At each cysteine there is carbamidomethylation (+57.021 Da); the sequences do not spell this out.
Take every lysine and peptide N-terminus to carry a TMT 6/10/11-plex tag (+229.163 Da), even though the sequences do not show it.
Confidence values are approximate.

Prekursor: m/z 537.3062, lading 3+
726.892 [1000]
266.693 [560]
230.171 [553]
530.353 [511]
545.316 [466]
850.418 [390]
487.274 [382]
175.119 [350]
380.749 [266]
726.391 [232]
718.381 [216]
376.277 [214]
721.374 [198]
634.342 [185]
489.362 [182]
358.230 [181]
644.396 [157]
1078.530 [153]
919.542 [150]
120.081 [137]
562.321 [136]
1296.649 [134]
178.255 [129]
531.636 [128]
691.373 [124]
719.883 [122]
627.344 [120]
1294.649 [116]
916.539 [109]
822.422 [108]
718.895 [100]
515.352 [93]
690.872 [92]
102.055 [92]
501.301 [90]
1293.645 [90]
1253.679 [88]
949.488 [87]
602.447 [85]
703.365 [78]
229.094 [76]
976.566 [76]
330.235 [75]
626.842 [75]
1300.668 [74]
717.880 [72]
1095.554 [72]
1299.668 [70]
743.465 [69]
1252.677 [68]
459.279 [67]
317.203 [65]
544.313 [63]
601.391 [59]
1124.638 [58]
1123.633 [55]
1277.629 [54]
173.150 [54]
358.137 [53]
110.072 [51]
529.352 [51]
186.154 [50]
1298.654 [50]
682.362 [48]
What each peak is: y1 +R = 175.12, y2++ +K = 266.69, y4++ +VE = 380.75, y6 +SE = 976.57, y7 +F = 1123.63, y7++ = 562.32, y8 +E = 1252.68, y8++ = 626.84, b1 +Q = 358.23, b2 +E = 487.27, b3 +F = 634.34, b4 +S = 721.37, b5 +E = 850.42, b6 +V = 949.49, b7 +E = 1078.53, y2-NH3 = 515.35, y3-NH3 = 644.40, y4-NH3 = 743.47, b4-H2O = 703.37, a1 = 330.24, a2 = 459.28, a5 = 822.42, imm E = 102.06, imm F = 120.08, intact tag = 230.17, y7 13C = 1124.64, y8 13C = 1253.68
Hits:
1) QEFSEVEKR | 99%
Formula: C65[13C]8H118N16[15N]2O22 | Mass error: +5.6 ppm | Backbone bonds with an ion: 8 of 8 | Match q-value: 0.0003 | Source protein: Glutamate mutase sigma subunit (glmS, Q24SG7) | Protein positions: 99-107 | Taxon: Desulfitobacterium hafniense | Neutral mass: 1608.897 Da | Residues the ladder does not order: none

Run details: Source organism: Desulfitobacterium hafniense DCB-2. The sample: strain: DCB-2; material: cells; extract: OFF-Gel peptide fraction; fraction: 03. Proteins were digested with trypsin. Instrument and fragmentation method: Orbitrap Fusion Lumos, HCD.